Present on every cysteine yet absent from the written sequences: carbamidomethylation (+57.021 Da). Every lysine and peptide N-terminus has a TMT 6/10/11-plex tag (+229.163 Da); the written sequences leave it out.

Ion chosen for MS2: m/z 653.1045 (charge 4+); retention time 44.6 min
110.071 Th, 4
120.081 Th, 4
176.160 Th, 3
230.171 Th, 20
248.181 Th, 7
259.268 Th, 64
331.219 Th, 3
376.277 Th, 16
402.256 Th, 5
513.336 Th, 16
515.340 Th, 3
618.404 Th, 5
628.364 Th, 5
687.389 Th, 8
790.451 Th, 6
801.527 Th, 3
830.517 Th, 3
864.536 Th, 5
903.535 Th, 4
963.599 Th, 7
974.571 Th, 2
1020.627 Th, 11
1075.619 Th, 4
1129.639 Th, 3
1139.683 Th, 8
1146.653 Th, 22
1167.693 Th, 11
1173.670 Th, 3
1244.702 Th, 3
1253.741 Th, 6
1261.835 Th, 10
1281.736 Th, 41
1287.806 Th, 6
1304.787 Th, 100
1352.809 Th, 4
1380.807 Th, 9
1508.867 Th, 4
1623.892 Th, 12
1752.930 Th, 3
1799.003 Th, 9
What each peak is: 376.277: y1, 513.336: y2, 628.364: y3, 864.536: b3, 963.599: b4, 1020.627: b5, 1167.693: b6, 1281.736: b7, 1380.807: b8, 1508.867: b9, 1623.892: b10, 1752.930: b11, 1253.741: a7, 1352.809: a8, 110.071: imm. H, 120.081: imm. F, 230.171: whole tag
Peptide candidates:
1. NKYVGFNVQDETQN[+0.9840]HK (98%)
Theoretical neutral mass: 2608.3854 Da; Matched intensity: 38%; From protein: Negative regulator of genetic competence ClpC/MecB (clpC, P37571); Position in protein: 668-683; Taxon: Bacillus subtilis; Precursor neutral mass: 2608.389 Da

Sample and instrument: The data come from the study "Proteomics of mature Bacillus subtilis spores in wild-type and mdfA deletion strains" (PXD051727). Taxon: Bacillus subtilis PY79. Sample details: strain: PY79; material: mature spores; extract: high pH reversed-phase peptide fraction; fraction: 4. For digestion, trypsin was used. Source instrument: Orbitrap Fusion.